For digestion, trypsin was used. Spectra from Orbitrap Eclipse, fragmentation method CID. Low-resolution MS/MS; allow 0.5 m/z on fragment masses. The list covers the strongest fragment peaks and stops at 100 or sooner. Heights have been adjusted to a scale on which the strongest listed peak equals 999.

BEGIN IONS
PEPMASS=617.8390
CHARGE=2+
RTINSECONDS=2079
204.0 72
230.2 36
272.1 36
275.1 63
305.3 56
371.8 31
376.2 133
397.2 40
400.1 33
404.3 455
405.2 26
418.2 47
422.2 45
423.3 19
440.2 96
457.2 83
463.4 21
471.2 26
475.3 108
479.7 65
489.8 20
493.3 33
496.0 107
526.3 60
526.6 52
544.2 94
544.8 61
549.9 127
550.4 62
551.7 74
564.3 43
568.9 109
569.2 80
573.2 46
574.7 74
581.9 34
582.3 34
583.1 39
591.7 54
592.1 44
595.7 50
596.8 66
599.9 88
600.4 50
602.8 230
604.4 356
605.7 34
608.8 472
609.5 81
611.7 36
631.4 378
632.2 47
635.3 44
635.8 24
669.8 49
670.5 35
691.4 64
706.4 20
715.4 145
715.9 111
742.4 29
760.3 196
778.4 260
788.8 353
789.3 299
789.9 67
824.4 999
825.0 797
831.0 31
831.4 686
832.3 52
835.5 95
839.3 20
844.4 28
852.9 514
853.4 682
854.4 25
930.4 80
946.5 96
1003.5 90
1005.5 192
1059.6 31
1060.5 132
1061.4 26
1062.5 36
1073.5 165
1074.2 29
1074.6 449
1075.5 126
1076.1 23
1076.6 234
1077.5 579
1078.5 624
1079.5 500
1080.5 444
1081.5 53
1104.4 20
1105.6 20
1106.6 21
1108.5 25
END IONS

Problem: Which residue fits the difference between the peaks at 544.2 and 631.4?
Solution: The gap is 87.2, which matches serine (S), residue mass 87.0.

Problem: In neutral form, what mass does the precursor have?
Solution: (m/z − 1.00728) × 2 = 1233.663 Da.

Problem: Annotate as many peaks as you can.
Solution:
* 831.4 = y9
* 608.8 = prec-H2O 2+
* 404.3 = b1
* 631.4 = y7
* 604.4 = b3
* 778.4 = b5
* 760.3 = y8
* 376.2 = a1
* 1060.5 = b9
* 475.3 = b2
* 440.2 = y5-NH3
* 946.5 = b7
* 544.2 = y6
* 1003.5 = b8
* 457.2 = y5
* 691.4 = b4
* 526.3 = y6-H2O
* 832.3 = y9 isotope
* 632.2 = y7 isotope
* 742.4 = y8-H2O
* 405.2 = b1 isotope
* 1061.4 = b9 isotope

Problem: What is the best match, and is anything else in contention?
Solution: [+304.2071]-VAESSPAGGR
Estimated confidence: 0.99